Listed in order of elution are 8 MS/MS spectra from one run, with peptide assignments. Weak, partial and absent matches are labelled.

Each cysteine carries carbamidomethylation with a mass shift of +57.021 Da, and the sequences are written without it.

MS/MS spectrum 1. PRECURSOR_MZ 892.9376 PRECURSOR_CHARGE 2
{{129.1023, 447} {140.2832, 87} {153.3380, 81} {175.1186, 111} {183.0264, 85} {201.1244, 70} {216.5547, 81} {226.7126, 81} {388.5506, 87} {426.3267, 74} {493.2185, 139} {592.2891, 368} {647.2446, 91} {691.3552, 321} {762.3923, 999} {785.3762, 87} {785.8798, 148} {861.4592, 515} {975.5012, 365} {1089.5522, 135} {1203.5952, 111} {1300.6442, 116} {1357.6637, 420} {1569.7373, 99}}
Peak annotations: 175.1186 -> y1 | 493.2185 -> y4 | 592.2891 -> y5 | 691.3552 -> y6 | 762.3923 -> y7 | 861.4592 -> y8 | 975.5012 -> y9 | 1089.5522 -> y10 | 1203.5952 -> y11 | 1300.6442 -> y12 | 1357.6637 -> y13 | 1569.7373 -> y15 | 785.3762 -> y15 2+ | 785.8798 -> y15 2+ M+1
Assignment: SKPDGPNNNVAVVCSAR [0.98]
Calculated mass: 1783.8635 Da | Mass error: -1.6 ppm | Source protein: Aspartokinase (HOM3, P10869)

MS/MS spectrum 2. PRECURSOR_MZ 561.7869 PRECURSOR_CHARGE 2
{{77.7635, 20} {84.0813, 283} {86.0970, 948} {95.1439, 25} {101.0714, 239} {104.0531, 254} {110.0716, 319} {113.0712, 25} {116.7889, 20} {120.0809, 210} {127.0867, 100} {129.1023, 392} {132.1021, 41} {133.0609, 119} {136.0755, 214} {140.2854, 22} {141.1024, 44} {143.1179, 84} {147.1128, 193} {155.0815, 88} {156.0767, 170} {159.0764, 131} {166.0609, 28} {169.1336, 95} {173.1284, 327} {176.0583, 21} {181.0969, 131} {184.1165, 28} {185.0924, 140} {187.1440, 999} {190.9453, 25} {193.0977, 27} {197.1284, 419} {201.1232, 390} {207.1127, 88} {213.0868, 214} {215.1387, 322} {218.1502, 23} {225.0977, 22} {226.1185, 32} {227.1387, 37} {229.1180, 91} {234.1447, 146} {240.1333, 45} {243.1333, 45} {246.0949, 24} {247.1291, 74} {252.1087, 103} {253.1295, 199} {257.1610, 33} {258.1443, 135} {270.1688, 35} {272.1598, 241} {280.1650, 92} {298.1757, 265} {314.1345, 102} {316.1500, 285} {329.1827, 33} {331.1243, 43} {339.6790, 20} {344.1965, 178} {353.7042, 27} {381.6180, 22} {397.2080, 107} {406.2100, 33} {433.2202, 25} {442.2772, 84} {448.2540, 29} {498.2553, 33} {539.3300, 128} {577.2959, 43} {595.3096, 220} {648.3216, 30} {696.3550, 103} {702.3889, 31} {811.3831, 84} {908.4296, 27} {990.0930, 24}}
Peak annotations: 147.1128 -> y1 | 234.1447 -> y2 | 397.2080 -> y3 | 498.2553 -> y4 | 595.3096 -> y5 | 696.3550 -> y6 | 811.3831 -> y7 | 908.4296 -> y8 | 215.1387 -> b2 | 129.1023 -> y1-H2O | 577.2959 -> y5-H2O | 339.6790 -> y6-H2O 2+ | 197.1284 -> b2-H2O | 187.1440 -> a2 | 314.1345 -> int(PDT) | 84.0813 -> immonium K-NH3 | 86.0970 -> immonium L/I | 136.0755 -> immonium Y
Assignment: TLPDTPTYSK [0.99]
Calculated mass: 1121.5605 Da | Mass error: -1.1 ppm | Source protein: Inorganic pyrophosphatase (IPP1, P00817)

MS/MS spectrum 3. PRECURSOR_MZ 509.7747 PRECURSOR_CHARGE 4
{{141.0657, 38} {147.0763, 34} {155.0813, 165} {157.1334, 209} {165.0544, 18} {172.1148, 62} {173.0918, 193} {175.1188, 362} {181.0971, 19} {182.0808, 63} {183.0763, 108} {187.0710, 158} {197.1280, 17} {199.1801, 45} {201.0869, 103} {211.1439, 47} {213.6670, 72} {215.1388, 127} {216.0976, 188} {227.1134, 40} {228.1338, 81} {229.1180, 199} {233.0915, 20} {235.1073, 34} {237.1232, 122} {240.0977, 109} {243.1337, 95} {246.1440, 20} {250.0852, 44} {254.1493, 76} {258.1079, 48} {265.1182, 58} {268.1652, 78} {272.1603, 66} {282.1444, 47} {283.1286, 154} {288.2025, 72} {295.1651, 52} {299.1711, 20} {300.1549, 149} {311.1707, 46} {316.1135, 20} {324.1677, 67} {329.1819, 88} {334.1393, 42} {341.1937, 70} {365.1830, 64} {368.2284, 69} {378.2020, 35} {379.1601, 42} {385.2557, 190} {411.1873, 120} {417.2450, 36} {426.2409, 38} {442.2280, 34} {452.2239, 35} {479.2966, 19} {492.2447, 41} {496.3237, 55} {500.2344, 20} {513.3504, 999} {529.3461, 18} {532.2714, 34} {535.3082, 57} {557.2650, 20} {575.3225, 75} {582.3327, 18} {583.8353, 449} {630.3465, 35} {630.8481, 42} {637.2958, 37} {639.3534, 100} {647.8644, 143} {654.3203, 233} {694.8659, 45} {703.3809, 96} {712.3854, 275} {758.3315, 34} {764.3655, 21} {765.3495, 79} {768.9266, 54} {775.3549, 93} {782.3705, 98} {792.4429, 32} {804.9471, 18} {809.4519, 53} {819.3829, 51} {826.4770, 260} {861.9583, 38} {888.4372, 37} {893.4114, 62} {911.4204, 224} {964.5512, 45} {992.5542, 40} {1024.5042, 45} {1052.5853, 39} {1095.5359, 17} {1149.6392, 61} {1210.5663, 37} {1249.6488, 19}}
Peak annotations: 175.1188 -> y1 | 288.2025 -> y2 | 385.2557 -> y3 | 513.3504 -> y4 | 826.4770 -> y7 | 535.3082 -> y9 2+ | 583.8353 -> y10 2+ | 647.8644 -> y11 2+ | 712.3854 -> y12 2+ | 768.9266 -> y13 2+ | 861.9583 -> y15 2+ | 201.0869 -> b2 | 500.2344 -> b5 | 368.2284 -> y3-NH3 | 496.3237 -> y4-NH3 | 809.4519 -> y7-NH3 | 1052.5853 -> y9-NH3 | 1149.6392 -> y10-NH3 | 575.3225 -> y10-NH3 2+ | 639.3534 -> y11-NH3 2+ | 703.3809 -> y12-H2O 2+ | 183.0763 -> b2-H2O | 411.1873 -> b4-H2O | 173.0918 -> a2 | 187.0710 -> int(DA) | 211.1439 -> int(PL) | 215.1388 -> int(IE-CO) | 229.1180 -> int(ID) | 240.0977 -> int(EQ-H2O) | 243.1337 -> int(IE) | 258.1079 -> int(EQ) | 300.1549 -> int(AID) | 341.1937 -> int(PSR) | 442.2280 -> int(AIEQ) | 654.3203 -> int(PSRPTD)
Assignment: EAIDAIEQPSRPTDKPLR [0.99]
Calculated mass: 2035.0698 Da | Mass error: -0.1 ppm | Source protein: Elongation factor 1-alpha (TEF1, P02994)

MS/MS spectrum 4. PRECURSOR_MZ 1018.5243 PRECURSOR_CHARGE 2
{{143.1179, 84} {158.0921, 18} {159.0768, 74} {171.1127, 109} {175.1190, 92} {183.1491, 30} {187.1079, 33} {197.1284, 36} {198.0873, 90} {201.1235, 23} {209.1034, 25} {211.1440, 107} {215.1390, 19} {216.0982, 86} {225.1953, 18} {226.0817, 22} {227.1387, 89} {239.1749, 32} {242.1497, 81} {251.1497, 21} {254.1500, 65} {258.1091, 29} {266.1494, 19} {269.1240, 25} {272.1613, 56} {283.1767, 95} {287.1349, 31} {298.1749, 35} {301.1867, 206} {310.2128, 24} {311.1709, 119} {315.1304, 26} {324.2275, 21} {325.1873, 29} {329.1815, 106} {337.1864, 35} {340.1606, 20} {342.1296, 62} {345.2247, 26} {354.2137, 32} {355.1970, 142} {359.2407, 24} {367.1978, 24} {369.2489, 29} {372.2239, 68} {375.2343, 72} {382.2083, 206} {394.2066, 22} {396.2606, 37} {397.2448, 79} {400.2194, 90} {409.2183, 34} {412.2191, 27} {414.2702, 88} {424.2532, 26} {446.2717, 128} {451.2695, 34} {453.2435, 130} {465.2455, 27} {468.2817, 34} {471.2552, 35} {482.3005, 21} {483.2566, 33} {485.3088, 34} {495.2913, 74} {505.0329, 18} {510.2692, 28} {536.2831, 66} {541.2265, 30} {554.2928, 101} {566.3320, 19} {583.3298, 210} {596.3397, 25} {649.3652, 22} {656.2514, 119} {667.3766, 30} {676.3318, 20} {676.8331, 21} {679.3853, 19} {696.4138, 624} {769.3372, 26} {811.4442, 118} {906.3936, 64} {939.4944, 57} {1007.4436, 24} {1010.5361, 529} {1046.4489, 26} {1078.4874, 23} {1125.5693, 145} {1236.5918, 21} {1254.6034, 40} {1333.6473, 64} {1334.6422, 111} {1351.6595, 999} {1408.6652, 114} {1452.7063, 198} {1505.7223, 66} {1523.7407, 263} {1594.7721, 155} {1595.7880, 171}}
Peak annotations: 175.1190 -> y1 | 375.2343 -> y3 | 446.2717 -> y4 | 583.3298 -> y5 | 696.4138 -> y6 | 811.4442 -> y7 | 939.4944 -> y8 | 1010.5361 -> y9 | 1125.5693 -> y10 | 1254.6034 -> y11 | 1351.6595 -> y12 | 676.3318 -> y12 2+ | 1452.7063 -> y13 | 1523.7407 -> y14 | 1594.7721 -> y15 | 171.1127 -> b2 | 272.1613 -> b3 | 329.1815 -> b4 | 158.0921 -> y1-NH3 | 679.3853 -> y6-NH3 | 1236.5918 -> y11-H2O | 1333.6473 -> y12-H2O | 1334.6422 -> y12-NH3 | 1505.7223 -> y14-H2O | 254.1500 -> b3-H2O | 311.1709 -> b4-H2O | 424.2532 -> b5-H2O | 495.2913 -> b6-H2O | 566.3320 -> b7-H2O | 667.3766 -> b8-H2O | 143.1179 -> a2 | 301.1867 -> a4 | 159.0768 -> int(GT) | 198.0873 -> int(GTG-H2O) | 201.1235 -> int(SI) | 209.1034 -> int(HA) | 216.0982 -> int(GTG) | 242.1497 -> int(GLA) | 251.1497 -> int(IH) | 315.1304 -> int(DAQ) | 342.1296 -> int(PED) | 409.2183 -> int(IHAS) | 541.2265 -> int(PEDAQ) | 656.2514 -> int(PEDAQD) | 676.8331 -> y12 2+ M+1 | 1595.7880 -> y15 M+1
Assignment: IGTGLAATPEDAQDIHASIR [0.99]
Calculated mass: 2035.0334 Da | Mass error: +0.3 ppm | Source protein: Triosephosphate isomerase (TPI1, P00942)

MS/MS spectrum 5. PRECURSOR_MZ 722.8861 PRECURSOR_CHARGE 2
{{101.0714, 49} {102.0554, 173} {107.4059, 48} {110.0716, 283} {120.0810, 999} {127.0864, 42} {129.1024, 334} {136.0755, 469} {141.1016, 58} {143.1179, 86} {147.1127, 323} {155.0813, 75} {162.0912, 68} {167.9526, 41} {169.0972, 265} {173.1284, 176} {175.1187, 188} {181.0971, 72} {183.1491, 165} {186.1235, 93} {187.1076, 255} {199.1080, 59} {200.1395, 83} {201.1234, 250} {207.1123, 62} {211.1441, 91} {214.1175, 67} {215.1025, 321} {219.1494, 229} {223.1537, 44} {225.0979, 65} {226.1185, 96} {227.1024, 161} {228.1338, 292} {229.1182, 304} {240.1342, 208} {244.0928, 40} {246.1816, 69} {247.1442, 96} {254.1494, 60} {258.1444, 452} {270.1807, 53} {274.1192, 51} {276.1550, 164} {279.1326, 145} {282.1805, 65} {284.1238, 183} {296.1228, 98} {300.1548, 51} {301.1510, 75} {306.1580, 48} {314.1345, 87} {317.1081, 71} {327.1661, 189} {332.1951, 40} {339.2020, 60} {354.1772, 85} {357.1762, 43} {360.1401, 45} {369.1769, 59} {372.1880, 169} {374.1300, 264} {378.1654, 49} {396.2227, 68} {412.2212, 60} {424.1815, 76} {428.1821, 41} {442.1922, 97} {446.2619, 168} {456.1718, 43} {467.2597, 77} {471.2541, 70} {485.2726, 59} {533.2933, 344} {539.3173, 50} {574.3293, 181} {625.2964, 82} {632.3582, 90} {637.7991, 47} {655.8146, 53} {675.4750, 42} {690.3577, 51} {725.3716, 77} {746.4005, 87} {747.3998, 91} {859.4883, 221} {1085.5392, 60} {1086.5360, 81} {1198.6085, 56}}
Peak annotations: 147.1127 -> y1 | 276.1550 -> y2 | 446.2619 -> y4 | 533.2933 -> y5 | 632.3582 -> y6 | 746.4005 -> y7 | 859.4883 -> y8 | 215.1025 -> b2 | 129.1024 -> y1-H2O | 258.1444 -> y2-H2O | 284.1238 -> b3-H2O | 456.1718 -> b5-NH3 | 187.1076 -> a2 | 300.1548 -> int(AVE) | 301.1510 -> int(NVS) | 317.1081 -> int(DSN) | 372.1880 -> int(SNGI) | 374.1300 -> int(DSNG) | 102.0554 -> immonium E
Assignment: VDSNGILNVSAVEK [0.99]
Calculated mass: 1443.7569 Da | Mass error: +0.5 ppm

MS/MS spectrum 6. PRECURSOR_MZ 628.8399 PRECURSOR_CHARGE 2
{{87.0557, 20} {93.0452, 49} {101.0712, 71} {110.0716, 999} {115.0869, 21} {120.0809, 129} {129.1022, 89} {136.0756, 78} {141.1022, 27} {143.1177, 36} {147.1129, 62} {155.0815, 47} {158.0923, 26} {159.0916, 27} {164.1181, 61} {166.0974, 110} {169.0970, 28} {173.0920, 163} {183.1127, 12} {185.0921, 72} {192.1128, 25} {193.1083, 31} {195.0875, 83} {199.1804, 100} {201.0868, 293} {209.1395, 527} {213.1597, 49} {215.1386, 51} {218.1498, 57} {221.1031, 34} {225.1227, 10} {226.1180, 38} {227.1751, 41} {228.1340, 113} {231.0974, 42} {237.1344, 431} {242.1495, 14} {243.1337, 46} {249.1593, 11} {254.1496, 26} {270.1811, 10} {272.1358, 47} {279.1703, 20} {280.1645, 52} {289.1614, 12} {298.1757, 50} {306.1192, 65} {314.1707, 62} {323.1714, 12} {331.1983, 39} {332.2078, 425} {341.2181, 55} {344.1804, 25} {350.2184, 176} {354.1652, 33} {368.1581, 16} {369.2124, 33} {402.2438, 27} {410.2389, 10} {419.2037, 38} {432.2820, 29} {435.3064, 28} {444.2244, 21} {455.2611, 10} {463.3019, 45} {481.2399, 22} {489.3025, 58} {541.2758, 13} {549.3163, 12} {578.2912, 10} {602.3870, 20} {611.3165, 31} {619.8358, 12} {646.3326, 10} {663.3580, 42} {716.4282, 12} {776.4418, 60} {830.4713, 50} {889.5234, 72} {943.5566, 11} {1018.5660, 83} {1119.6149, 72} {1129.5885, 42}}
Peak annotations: 289.1614 -> y2 | 549.3163 -> y4 | 663.3580 -> y5 | 776.4418 -> y6 | 889.5234 -> y7 | 1018.5660 -> y8 | 1119.6149 -> y9 | 368.1581 -> b3 | 481.2399 -> b4 | 158.0923 -> y1-NH3 | 272.1358 -> y2-NH3 | 419.2037 -> y3-NH3 | 646.3326 -> y5-NH3 | 221.1031 -> b2-H2O | 619.8358 -> precursor-H2O 2+ | 341.2181 -> int(LLN) | 344.1804 -> int(TEL) | 87.0557 -> immonium N | 110.0716 -> immonium H | 120.0809 -> immonium F
Assignment: HTELLNIFNR [0.95]
Calculated mass: 1255.6673 Da | Mass error: -1.6 ppm | Source protein: Flavohemoprotein (YHB1, P39676)

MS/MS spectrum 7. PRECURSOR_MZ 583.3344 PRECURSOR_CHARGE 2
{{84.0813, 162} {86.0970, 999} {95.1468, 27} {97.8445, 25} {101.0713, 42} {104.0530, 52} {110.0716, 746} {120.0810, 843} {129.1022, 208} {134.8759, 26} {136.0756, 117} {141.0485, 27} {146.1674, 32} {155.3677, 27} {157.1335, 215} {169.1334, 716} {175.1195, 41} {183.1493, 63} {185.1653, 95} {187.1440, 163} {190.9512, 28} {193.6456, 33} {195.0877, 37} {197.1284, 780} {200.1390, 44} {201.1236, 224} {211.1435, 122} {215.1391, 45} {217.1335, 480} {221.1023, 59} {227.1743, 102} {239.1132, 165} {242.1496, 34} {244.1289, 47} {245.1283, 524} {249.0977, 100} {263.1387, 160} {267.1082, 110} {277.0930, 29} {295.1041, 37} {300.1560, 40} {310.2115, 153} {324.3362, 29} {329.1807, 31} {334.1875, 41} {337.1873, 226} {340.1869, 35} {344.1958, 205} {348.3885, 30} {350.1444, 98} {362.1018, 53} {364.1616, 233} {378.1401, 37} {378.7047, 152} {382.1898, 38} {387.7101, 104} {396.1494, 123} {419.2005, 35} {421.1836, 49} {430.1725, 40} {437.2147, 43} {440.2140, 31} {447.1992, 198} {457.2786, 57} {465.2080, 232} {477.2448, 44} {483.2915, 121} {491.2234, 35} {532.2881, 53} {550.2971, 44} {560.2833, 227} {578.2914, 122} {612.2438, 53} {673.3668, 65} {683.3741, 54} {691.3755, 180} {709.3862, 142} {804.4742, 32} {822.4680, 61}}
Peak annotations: 483.2915 -> y4 | 709.3862 -> y6 | 822.4680 -> y7 | 245.1283 -> b2 | 344.1958 -> b3 | 457.2786 -> b4 | 683.3741 -> b6 | 227.1743 -> y2-H2O | 691.3755 -> y6-H2O | 217.1335 -> a2 | 310.2115 -> int(PVI) | 340.1869 -> int(IPE) | 364.1616 -> int(PEH) | 465.2080 -> int(PEHT) | 477.2448 -> int(IPEH) | 578.2914 -> int(PEHTL) | 673.3668 -> int(PVIPEH) | 86.0970 -> immonium L/I | 110.0716 -> immonium H | 120.0810 -> immonium F
Assignment: FPVIPEHTLL [0.35]; alternatively other [0.65]

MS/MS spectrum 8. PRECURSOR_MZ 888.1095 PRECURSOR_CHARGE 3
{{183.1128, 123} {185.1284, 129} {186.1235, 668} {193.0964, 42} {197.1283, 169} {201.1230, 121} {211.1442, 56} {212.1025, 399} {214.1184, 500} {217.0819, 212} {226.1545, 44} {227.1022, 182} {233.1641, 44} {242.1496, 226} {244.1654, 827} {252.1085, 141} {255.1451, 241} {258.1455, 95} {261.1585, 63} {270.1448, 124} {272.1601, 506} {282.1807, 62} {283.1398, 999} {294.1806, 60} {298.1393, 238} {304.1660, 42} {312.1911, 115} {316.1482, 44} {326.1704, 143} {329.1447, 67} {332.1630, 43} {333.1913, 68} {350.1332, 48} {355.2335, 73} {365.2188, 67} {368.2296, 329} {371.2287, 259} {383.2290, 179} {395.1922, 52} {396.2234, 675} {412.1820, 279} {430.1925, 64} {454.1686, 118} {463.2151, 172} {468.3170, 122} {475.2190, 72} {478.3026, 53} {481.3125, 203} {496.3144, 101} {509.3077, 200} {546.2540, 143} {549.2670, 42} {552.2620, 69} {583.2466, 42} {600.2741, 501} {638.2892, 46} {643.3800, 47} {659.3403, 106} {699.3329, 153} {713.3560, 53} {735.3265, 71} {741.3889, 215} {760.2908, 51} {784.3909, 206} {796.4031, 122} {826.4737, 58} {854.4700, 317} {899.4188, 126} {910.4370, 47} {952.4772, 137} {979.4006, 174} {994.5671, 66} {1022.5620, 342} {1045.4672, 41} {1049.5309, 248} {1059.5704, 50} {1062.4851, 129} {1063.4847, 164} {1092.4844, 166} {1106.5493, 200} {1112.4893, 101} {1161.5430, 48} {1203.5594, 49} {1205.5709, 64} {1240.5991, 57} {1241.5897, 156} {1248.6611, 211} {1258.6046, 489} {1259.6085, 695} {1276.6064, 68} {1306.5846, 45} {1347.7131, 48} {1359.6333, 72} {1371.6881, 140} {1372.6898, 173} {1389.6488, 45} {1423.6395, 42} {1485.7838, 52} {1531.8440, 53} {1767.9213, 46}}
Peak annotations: 463.2151 -> y4 | 600.2741 -> y5 | 713.3560 -> y6 | 784.3909 -> y7 | 899.4188 -> y8 | 1062.4851 -> y9 | 1161.5430 -> y10 | 1258.6046 -> y11 | 1371.6881 -> y12 | 214.1184 -> b2 | 329.1447 -> b3 | 430.1925 -> b4 | 583.2466 -> y5-NH3 | 1240.5991 -> y11-H2O | 412.1820 -> b4-H2O | 186.1235 -> a2 | 212.1025 -> int(PGG) | 242.1496 -> int(GAI) | 283.1398 -> int(PGGA) | 298.1393 -> int(VDT-H2O) | 304.1660 -> int(VFG) | 316.1482 -> int(VDT) | 350.1332 -> int(YDA) | 355.2335 -> int(GAIL) | 396.2234 -> int(PGGAI) | 454.1686 -> int(HNSD) | 475.2190 -> int(PVYD) | 509.3077 -> int(PGGAIL) | 546.2540 -> int(PVYDA) | 659.3403 -> int(PVYDAI) | 1063.4847 -> y9 M+1 | 1259.6085 -> y11 M+1 | 1372.6898 -> y12 M+1
Assignment: NVDTVFGYPGGAILPVYDAIHNSDK [0.99]
Calculated mass: 2661.3075 Da | Mass error: -0.3 ppm | Source protein: Acetolactate synthase catalytic subunit, mitochondrial (ILV2, P07342)

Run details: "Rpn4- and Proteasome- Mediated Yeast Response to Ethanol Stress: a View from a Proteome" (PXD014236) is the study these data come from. Sampled organism(s): Saccharomyces cerevisiae. Recorded for this sample: medium: YPD. The proteins had been digested by trypsin. The mass spectrometer used for acquisition was Q Exactive HF.